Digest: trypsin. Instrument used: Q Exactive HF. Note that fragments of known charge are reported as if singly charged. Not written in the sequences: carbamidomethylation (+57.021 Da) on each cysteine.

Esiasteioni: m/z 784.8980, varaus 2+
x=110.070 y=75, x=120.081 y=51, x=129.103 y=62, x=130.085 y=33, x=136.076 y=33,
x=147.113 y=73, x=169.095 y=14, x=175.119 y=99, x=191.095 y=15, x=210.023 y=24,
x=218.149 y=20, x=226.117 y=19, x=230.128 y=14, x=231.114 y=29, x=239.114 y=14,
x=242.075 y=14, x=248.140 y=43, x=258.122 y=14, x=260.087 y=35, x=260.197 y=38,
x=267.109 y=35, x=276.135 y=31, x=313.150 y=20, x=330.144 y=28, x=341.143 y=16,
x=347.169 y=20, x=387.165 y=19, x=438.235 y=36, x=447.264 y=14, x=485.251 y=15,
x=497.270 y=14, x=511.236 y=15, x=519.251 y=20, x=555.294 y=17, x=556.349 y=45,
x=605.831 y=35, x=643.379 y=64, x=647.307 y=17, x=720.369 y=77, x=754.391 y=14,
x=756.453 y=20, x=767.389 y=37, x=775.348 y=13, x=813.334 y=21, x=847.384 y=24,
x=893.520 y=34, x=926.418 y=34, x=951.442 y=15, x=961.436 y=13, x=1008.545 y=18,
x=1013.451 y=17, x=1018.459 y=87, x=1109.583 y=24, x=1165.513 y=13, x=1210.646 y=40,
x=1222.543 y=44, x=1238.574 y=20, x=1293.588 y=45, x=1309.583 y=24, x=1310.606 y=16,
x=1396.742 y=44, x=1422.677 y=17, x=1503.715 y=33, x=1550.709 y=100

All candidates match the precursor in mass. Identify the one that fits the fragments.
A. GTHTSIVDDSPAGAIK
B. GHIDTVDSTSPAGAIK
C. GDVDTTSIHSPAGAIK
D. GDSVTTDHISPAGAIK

Answer: D
b and y ions with a match: 9 for A, 9 for B, 12 for C and 20 for D.

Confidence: very strong, 99%
Interpreted peaks: 110.070 = imm(H), 129.103 = y(1)-18, 130.085 = y(1)-17, 147.113 = y(1), 226.117 = internal PAG, 242.075 = b(3)-18, 260.087 = b(3), 260.197 = y(2), 313.150 = internal SPAG, 341.143 = b(4)-18, 447.264 = y(9)^2+, 555.294 = y(11)^2+, 556.349 = y(6), 605.831 = y(12)^2+, 643.379 = y(7), 756.453 = y(8), 813.334 = b(8), 893.520 = y(9), 926.418 = b(9), 1008.545 = y(10), 1013.451 = b(10), 1109.583 = y(11), 1210.646 = y(12), 1238.574 = b(13), 1309.583 = b(14), 1396.742 = y(14), 1422.677 = b(15)